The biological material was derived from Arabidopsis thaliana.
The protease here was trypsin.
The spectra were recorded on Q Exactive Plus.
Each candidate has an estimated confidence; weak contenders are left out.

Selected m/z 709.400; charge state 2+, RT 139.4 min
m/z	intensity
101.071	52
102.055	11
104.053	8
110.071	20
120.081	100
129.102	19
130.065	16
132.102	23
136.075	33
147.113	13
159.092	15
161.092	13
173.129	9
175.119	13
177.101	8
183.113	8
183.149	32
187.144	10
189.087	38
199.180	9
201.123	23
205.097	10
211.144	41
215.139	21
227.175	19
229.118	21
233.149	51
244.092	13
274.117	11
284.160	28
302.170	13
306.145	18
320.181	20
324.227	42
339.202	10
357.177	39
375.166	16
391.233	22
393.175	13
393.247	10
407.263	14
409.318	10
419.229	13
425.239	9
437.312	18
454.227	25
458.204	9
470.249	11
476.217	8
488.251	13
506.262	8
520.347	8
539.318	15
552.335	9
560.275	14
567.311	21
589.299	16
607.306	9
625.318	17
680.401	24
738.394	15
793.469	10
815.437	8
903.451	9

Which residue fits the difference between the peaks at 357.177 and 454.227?
The distance between the peaks is 97.050, which fits the residue mass of proline (P), 97.053.

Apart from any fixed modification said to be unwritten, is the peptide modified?
No, nothing to report.

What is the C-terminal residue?
Leucine or isoleucine, written L/I.

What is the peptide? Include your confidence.
* LDQPIILTGFSTL: very strong, 99%

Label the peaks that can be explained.
Imm-Q at 101.071; Imm-F at 120.081; y1 at 132.102; a2 at 201.123; y2-H2O at 215.139; b2 at 229.118; y2 at 233.149; y3-H2O at 302.170; int(TGF) at 306.145; y3 at 320.181; int(PII) at 324.227; int(QPI) at 339.202; b3 at 357.177; int(TGFS) at 393.175; int(LTGF) at 419.229; int(PIIL) at 437.312; b4 at 454.227; y5-H2O at 506.262; a5 at 539.318; b5 at 567.311; y6-H2O at 607.306; y6 at 625.318; b6 at 680.401; y7 at 738.394; b7 at 793.469

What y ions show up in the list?
y1, y2, y3, y6 and y7.

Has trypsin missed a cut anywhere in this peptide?
Missed cleavages: none.

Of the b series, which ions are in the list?
b2, b3, b4, b5, b6 and b7.